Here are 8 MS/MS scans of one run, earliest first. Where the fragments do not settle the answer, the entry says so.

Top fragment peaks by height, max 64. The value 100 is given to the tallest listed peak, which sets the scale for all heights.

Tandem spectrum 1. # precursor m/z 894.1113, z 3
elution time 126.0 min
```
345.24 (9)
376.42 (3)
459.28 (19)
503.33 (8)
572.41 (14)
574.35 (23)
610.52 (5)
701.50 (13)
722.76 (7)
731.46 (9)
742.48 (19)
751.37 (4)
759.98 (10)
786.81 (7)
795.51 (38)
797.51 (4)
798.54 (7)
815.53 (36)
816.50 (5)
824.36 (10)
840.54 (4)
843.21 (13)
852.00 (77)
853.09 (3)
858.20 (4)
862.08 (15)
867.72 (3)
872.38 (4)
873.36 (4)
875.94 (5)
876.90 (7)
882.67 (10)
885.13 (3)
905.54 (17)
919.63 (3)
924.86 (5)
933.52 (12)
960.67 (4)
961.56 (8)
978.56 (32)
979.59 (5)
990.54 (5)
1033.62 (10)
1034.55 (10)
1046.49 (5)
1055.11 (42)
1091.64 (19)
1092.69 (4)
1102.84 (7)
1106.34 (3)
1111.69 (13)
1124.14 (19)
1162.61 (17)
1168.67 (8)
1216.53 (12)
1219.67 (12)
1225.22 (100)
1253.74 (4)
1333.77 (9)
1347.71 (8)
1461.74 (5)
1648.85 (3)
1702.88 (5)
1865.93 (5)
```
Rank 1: (+229.16)-SADAPAYQQ(+0.98)GQNQLYNELNLGR
ID confidence: 55%
Lower-ranked matches: (+229.16)-SADAPAYQ(+0.98)QGQNQLYNELNLGR, 40%
Same sequence; the site is what is uncertain.
Peak labels (best match):
- y3, 345.24
- y4, 459.28
- b3, 503.33
- y5, 572.41
- b4, 574.35
- y6, 701.50
- y12²⁺ or b12²⁺, 731.46
- b6, 742.48
- y13²⁺, 759.98
- b13²⁺, 795.51
- y7-H2O, 797.51
- y7-NH3, 798.54
- y7, 815.53
- y7 iso1, 816.50
- y14²⁺, 824.36
- b14-H2O²⁺, 843.21
- b14²⁺, 852.00
- b7, 905.54
- b15²⁺, 933.52
- y8, 978.56
- y8 iso1, 979.59
- b16²⁺, 990.54
- b8, 1033.62
- b17²⁺, 1055.11
- y9, 1091.64
- y9 iso1, 1092.69
- b18²⁺, 1111.69
- b9, 1162.61
- b19²⁺, 1168.67
- y10 or b10, 1219.67
- b20²⁺, 1225.22
- b21²⁺, 1253.74
- y11, 1333.77
- b11, 1347.71
- b14, 1702.88
- b15, 1865.93

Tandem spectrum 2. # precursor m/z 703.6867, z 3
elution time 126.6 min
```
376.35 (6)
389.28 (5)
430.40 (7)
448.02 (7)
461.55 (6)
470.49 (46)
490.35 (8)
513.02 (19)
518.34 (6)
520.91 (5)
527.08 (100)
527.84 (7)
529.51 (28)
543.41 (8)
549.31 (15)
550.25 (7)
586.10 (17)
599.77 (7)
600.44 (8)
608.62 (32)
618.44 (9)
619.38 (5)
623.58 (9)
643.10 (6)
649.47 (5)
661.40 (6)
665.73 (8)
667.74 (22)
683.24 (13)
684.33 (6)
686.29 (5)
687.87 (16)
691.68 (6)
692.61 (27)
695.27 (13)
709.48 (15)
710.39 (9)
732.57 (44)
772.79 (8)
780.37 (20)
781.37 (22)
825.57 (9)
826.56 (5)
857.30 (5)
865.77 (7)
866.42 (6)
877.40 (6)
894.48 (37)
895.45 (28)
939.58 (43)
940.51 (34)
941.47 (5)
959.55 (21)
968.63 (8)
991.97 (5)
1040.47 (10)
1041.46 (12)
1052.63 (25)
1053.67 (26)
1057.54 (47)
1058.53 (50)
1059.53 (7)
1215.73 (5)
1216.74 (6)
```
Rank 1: (+229.16)-LSLD(-18.01)GQNIYNAC(+57.02)C(+57.02)TLR
ID confidence: 80%
Peak labels:
- y3, 389.28
- b2, 430.40
- b7²⁺, 470.49
- b8²⁺, 527.08
- y8²⁺, 529.51
- b3, 543.41
- y4, 549.31
- y4 iso1, 550.25
- y9²⁺, 586.10
- b9²⁺, 608.62
- y10²⁺, 643.10
- b10²⁺, 665.73
- y5, 709.48
- y5 iso1, 710.39
- y6, 780.37
- b12²⁺, 781.37
- b6, 825.57
- b6 iso1, 826.56
- y7-NH3, 877.40
- y7, 894.48
- b7, 939.58
- y8-NH3, 1040.47
- b8, 1052.63
- y8, 1057.54
- b9, 1215.73

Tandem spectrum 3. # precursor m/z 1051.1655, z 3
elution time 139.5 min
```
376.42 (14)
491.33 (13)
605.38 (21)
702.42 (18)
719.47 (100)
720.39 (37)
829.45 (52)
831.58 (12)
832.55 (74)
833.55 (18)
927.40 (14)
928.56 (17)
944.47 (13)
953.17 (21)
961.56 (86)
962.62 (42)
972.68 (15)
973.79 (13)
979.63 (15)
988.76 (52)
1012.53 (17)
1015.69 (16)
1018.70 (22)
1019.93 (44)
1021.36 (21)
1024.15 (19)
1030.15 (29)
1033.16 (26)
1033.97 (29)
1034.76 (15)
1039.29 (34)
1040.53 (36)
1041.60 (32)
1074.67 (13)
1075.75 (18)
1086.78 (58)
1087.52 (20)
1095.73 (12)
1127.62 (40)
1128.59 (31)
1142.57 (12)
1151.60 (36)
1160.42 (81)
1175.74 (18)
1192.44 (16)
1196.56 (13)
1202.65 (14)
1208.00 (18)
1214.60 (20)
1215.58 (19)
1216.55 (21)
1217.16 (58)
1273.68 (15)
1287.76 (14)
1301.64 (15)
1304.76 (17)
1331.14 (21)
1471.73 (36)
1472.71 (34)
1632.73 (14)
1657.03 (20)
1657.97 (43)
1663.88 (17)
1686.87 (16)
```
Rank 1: (+229.16)-MC(+57.02)QDYLSSSGLC(+57.02)SQETLEINNDK(+229.16) at M+1
ID confidence: 98%
Theoretical neutral mass: 3149.4721 Da; Matched intensity: 61%; Bond coverage: 15 of 22
Peak labels:
- y1, 376.42
- y2, 491.33
- y3, 605.38
- y4-NH3, 702.42
- y4, 719.47
- y4 iso1, 720.39
- y12-H2O²⁺, 831.58
- y5, 832.55
- y5 iso1, 833.55
- b5, 927.40
- y6-NH3, 944.47
- y6, 961.56
- y6 iso1, 962.62
- b15-H2O²⁺, 979.63
- b15²⁺, 988.76
- y16²⁺ or a6, 1012.53
- b16-H2O²⁺, 1030.15
- b16²⁺, 1039.29
- b6, 1040.53
- y7, 1074.67
- b17-H2O²⁺, 1086.78
- b17²⁺, 1095.73
- b7, 1127.62
- b7 iso1, 1128.59
- b18²⁺, 1160.42
- y8, 1175.74
- b8-H2O, 1196.56
- b8, 1214.60
- b19²⁺, 1216.55
- b20²⁺, 1273.68
- y9-NH3, 1287.76
- b9, 1301.64
- y9, 1304.76
- b11, 1471.73
- b11 iso1, 1472.71

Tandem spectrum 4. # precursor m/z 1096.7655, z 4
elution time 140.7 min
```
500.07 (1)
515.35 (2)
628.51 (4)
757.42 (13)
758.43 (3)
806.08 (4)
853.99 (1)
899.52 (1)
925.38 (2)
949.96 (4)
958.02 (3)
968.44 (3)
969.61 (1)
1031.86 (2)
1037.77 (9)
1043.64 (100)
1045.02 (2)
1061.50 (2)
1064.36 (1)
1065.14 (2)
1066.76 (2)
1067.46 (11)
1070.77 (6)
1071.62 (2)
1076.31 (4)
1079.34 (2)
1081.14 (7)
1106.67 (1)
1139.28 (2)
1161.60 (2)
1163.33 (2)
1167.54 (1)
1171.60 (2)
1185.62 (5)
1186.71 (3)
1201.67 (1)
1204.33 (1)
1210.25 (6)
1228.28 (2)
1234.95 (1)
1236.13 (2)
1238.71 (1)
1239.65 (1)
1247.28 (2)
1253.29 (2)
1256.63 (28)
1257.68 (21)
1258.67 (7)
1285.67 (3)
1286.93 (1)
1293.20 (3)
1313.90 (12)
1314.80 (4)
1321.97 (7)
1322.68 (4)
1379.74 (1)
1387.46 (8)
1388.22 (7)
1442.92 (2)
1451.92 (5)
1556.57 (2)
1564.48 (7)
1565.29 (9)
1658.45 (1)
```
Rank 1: (+229.16)-EGVIEPDTDAPQEMGDEN(+0.98)AEITEEMM(+15.99)DQANDK(+229.16)K(+229.16)
ID confidence: 30%
Lower-ranked matches: (+229.16)-EGVIEPDTDAPQEMGDEN(+0.98)AEITEEM(+15.99)MDQANDK(+229.16)K(+229.16), 30%; (+229.16)-EGVIEPDTDAPQEM(+15.99)GDENAEITEEMMDQAN(+0.98)DK(+229.16)K(+229.16), 10%
Same sequence; the site is what is uncertain.
Peak labels (best match):
- b3, 515.35
- b4, 628.51
- b5, 757.42
- b5 iso1, 758.43
- y23-H2O³⁺, 1037.77
- y23³⁺, 1043.64
- y24³⁺, 1067.46
- y6, 1161.60
- b9, 1185.62
- b9 iso1, 1186.71
- b10, 1256.63
- b10 iso1, 1257.68
- y19-NH3²⁺, 1313.90
- y20²⁺, 1387.46

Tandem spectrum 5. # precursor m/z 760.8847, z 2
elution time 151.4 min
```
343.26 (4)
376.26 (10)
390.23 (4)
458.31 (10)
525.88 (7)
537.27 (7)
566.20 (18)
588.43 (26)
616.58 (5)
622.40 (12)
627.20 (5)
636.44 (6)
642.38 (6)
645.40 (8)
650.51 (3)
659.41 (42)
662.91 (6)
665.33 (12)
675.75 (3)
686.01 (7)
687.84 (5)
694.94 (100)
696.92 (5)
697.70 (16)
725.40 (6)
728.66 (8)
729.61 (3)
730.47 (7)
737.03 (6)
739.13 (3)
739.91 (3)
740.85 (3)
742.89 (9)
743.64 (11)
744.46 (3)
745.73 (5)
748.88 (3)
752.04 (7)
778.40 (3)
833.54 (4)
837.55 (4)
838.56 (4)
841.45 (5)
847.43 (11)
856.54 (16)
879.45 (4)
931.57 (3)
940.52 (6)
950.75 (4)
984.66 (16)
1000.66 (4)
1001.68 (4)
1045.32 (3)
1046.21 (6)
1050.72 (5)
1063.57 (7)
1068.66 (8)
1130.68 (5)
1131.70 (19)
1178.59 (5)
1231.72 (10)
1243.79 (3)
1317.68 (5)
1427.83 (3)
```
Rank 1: (+229.16)-IDPSTLQM(+15.99)WAN
ID confidence: 99%
Theoretical neutral mass: 1519.7544 Da; Matched intensity: 26%; Bond coverage: 8 of 10
Peak labels:
- b1, 343.26
- y3, 390.23
- b2, 458.31
- y4, 537.27
- b4, 642.38
- y5, 665.33
- b5-H2O, 725.40
- b5, 743.64
- b5 iso1, 744.46
- prec-H2O²⁺, 752.04
- y6, 778.40
- b6-H2O, 838.56
- b6, 856.54
- y7, 879.45
- b7, 984.66
- y9, 1063.57
- b8, 1131.70
- y10, 1178.59
- b9, 1317.68

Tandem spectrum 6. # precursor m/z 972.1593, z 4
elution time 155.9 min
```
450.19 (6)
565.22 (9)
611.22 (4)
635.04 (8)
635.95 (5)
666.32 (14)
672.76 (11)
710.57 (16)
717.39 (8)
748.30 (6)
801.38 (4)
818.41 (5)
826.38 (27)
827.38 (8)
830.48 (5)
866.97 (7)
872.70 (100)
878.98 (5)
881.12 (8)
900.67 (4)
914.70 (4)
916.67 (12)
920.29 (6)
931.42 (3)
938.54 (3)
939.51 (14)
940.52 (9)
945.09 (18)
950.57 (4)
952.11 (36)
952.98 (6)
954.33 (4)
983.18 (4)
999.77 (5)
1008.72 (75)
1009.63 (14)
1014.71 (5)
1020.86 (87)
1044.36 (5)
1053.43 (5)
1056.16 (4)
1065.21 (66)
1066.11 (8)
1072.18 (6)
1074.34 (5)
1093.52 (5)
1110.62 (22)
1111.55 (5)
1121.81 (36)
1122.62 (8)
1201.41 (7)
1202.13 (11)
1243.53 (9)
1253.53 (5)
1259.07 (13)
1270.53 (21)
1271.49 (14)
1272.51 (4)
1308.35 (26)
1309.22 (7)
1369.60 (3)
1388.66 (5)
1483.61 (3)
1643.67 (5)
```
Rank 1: (+229.16)-QMPMC(+57.02)DNHDDGETAAIILC(+57.02)NVC(+57.02)GNLC(+57.02)TDC(+57.02)DR at M+1
ID confidence: 90%
Lower-ranked matches: (+229.16)-QMPMC(+57.02)DN(+0.98)HDDGETAAIILC(+57.02)NVC(+57.02)GNLC(+57.02)TDC(+57.02)DR, 5%
The 1 Da shift has two readings: isotope or deamidation.
Theoretical neutral mass: 3883.6023 Da; Matched intensity: 53%; Bond coverage: 19 of 30
Peak labels (best match):
- y3, 450.19
- y4, 565.22
- y5, 666.32
- b4, 717.39
- y6, 826.38
- y6 iso1, 827.38
- b12²⁺, 830.48
- y14²⁺, 878.98
- b13²⁺, 881.12
- b14²⁺, 916.67
- y7, 939.51
- y7 iso1, 940.52
- b15²⁺, 952.11
- b16²⁺, 1008.72
- y8, 1053.43
- b17²⁺, 1065.21
- y9-NH3, 1093.52
- y9, 1110.62
- y9 iso1, 1111.55
- b18²⁺, 1121.81
- b8, 1243.53
- y10-NH3, 1253.53
- y10, 1270.53
- y10 iso1, 1271.49
- b21²⁺, 1308.35
- y11, 1369.60
- y12, 1483.61
- y13, 1643.67

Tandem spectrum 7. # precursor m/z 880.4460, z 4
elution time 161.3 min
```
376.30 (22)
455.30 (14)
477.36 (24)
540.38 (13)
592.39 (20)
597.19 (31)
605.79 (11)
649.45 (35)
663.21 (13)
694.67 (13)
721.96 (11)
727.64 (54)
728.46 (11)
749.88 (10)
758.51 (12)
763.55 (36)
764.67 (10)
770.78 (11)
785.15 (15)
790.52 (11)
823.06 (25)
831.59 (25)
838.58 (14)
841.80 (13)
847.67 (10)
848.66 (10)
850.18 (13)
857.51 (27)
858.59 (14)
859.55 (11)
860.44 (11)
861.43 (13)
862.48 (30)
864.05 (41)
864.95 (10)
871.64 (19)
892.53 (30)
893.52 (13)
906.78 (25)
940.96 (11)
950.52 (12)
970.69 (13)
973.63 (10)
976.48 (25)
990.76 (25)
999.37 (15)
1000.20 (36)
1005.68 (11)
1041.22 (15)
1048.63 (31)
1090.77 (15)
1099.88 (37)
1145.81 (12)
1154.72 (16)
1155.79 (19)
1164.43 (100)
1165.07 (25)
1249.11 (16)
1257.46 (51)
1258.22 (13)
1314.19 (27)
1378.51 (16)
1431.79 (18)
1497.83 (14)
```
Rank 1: (+229.16)-IHQAMVTSLNEDNESVTVEWIENGDTK(+229.16) at M+1
ID confidence: 50%
Lower-ranked matches: (+229.16)-IHQAMVTSLN(+0.98)EDNESVTVEWIENGDTK(+229.16), 30%; (+229.16)-IHQAMVTSLNEDN(+0.98)ESVTVEWIENGDTK(+229.16), 15%
The 1 Da shift has two readings: isotope or deamidation.
Peak labels (best match):
- y1, 376.30
- b6²⁺, 455.30
- y2, 477.36
- y3, 592.39
- y4, 649.45
- b10²⁺, 663.21
- b11²⁺, 727.64
- y5, 763.55
- y5 iso1, 764.67
- b12²⁺, 785.15
- y6, 892.53
- y6 iso1, 893.52
- b14²⁺, 906.78
- b15-H2O²⁺, 940.96
- b16-H2O²⁺, 990.76
- y7, 1005.68
- b17-H2O²⁺, 1041.22
- b18-H2O²⁺, 1090.77
- b18²⁺, 1099.88
- y18²⁺, 1154.72
- b19²⁺, 1164.43
- b20²⁺, 1257.46
- b22²⁺, 1378.51

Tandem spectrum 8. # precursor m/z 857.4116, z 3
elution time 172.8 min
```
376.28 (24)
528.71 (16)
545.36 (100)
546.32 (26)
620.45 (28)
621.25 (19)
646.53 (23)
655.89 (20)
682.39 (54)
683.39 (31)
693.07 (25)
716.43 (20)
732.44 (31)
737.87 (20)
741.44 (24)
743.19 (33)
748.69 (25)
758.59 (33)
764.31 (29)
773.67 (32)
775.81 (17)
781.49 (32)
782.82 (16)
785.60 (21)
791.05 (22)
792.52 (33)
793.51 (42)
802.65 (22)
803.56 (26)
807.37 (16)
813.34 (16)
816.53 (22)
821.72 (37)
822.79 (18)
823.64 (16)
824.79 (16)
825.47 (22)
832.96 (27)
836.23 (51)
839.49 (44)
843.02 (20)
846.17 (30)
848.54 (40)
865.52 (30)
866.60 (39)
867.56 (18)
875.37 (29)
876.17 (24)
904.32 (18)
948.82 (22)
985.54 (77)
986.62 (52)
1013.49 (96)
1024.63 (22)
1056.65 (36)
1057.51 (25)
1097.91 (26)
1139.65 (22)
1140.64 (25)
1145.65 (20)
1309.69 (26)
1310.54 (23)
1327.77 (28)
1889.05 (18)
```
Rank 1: (+229.16)-NGEYVTMDTSWAGFVHPWSR at M+1
ID confidence: 98%
Theoretical neutral mass: 2568.2059 Da; Matched intensity: 39%; Bond coverage: 10 of 19
Peak labels:
- y4, 545.36
- y4 iso1, 546.32
- y5, 682.39
- y5 iso1, 683.39
- b11-H2O²⁺, 748.69
- y13²⁺, 773.67
- y6, 781.49
- b5, 792.52
- b13²⁺, 821.72
- a6, 865.52
- y8, 985.54
- y8 iso1, 986.62
- b7, 1024.63
- y9, 1056.65
- y9 iso1, 1057.51
- b8, 1139.65
- b18-H2O²⁺, 1145.65
- b10-H2O, 1309.69
- b10-H2O iso1, 1310.54
- b10, 1327.77

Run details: Sample organism: Homo sapiens. Conditions of this sample: run type: fraction series; strain: Jurkat; material: cells; health: T-cell acute lymphoblastic leukemia cell line; time: 4 hours; tmt channels: vehicle (DMSO) x3, ALV1 1 µM, ALV2 1 µM; fraction: 11. The digestion used trypsin. Spectra were recorded on Orbitrap Fusion Lumos using CID fragmentation. MS2 resolution: low (0.5 m/z tolerance).